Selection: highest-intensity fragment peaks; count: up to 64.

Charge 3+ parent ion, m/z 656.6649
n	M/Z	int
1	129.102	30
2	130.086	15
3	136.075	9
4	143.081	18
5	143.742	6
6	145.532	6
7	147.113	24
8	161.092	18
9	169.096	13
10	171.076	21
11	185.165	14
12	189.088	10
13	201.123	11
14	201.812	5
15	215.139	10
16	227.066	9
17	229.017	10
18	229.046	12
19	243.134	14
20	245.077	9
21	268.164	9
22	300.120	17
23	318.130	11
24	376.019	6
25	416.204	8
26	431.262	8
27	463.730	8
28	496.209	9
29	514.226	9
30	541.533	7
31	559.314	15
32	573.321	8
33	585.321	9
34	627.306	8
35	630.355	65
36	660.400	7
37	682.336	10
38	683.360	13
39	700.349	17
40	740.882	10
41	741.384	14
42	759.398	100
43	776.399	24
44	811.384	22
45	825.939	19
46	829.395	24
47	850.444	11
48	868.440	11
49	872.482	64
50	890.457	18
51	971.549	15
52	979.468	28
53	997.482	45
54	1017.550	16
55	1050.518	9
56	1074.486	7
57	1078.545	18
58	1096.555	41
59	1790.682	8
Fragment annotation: {"y1 +K": 147.11, "y6": 660.40, "y9 +EDI": 1017.55, "y10²⁺ +K": 573.32, "y13²⁺ +N(deam)GY": 740.88, "y14²⁺ +A": 776.40, "y15²⁺ +V": 825.94, "y16²⁺ +E": 890.46, "b2 +ST": 189.09, "b3 +E": 318.13, "y1-H2O": 129.10, "y1-NH3": 130.09, "b2-H2O": 171.08, "b3-H2O": 300.12, "a2": 161.09, "Imm-Y": 136.08, "y13²⁺ 13C": 741.38}
Rank 1: STEVAN(deam)GYKEDIDTALLK
How sure: almost certain, 98%
Formula: C85H138N20O33
Monoisotopic mass: 1966.9735 Da
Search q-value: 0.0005
Taxon: Homo sapiens
Observed mass: 1966.973 Da

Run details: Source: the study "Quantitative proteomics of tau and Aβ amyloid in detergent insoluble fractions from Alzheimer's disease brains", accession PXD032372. The sample originates from Homo sapiens. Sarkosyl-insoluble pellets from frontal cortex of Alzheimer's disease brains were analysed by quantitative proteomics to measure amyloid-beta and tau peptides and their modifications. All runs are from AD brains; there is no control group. Sample details: material: frontal cortex; clinical group: Alzheimer's disease. Digest: trypsin. Acquisition details: instrument Orbitrap Eclipse, fragmentation HCD.